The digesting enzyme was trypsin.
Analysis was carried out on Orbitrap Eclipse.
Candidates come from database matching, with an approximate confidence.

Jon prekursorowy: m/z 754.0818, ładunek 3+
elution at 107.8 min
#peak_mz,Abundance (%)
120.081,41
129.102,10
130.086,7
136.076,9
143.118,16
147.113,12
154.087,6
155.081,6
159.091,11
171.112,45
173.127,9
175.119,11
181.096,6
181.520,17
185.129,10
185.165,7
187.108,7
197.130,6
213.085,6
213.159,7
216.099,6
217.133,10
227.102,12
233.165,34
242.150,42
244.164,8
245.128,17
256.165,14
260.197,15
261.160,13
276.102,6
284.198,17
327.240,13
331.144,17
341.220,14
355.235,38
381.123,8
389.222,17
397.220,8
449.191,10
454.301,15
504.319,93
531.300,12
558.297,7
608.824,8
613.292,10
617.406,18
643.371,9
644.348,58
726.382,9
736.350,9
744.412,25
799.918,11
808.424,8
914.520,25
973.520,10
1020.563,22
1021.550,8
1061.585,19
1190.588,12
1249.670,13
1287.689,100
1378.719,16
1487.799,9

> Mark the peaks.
[(120.081, "imm. F"), (129.102, "y1-H2O"), (130.086, "y1-NH3"), (143.118, "a2"), (147.113, "y1"), (171.112, "b2"), (242.150, "b3"), (256.165, "int AAL"), (260.197, "y2"), (284.198, "int ALV"), (327.240, "a4"), (355.235, "b4"), (454.301, "b5"), (504.319, "y4"), (617.406, "y5"), (1020.563, "y8"), (1249.670, "y10"), (1378.719, "y11")]

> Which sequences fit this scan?
VAALVLDSIETQM[Oxidation]QQLPFLK
Match probability: 0.99

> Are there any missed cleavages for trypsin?
Zero missed sites.